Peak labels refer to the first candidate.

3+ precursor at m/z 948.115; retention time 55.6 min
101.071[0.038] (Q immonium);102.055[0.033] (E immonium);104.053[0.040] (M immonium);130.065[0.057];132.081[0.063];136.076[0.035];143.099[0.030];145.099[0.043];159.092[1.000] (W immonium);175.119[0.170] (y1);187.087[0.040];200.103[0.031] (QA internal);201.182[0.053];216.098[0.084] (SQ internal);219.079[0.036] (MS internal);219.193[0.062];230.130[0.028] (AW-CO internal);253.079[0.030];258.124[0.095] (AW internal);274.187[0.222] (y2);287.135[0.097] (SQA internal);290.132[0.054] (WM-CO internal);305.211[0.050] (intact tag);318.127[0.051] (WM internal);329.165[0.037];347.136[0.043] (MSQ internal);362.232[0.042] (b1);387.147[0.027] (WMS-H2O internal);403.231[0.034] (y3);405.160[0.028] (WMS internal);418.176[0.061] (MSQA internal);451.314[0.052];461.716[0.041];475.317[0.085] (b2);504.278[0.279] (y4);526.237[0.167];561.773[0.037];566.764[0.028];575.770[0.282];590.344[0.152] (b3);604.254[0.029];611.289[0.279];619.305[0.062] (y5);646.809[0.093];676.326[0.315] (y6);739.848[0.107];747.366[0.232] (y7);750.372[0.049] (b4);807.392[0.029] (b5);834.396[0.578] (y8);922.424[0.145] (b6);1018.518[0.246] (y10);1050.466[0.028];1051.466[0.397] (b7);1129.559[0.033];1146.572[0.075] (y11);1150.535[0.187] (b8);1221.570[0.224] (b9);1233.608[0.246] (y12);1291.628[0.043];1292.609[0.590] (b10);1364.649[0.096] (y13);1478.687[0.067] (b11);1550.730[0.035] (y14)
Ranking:
#1 (itraq8)-GLDC(cam)GDEVAAWMSQAISAGDTEVR (prob. 99%)
Elemental formula: C111[13C]7H188N33[15N]O43S2
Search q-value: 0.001
Protein's organism: Penaeus vannamei
Measured neutral mass: 2841.323 Da
Order not fixed by the main ion series: A15-I16

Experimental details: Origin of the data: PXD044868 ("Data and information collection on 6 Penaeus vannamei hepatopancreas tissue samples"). The sample is from Penaeus vannamei. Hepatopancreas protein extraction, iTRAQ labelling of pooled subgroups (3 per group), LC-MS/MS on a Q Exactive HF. Sample conditions: material: hepatopancreas; treatment: white spot syndrome virus infection; time: 12 h post infection. The peptides result from digestion with trypsin. Source instrument: Q Exactive HF.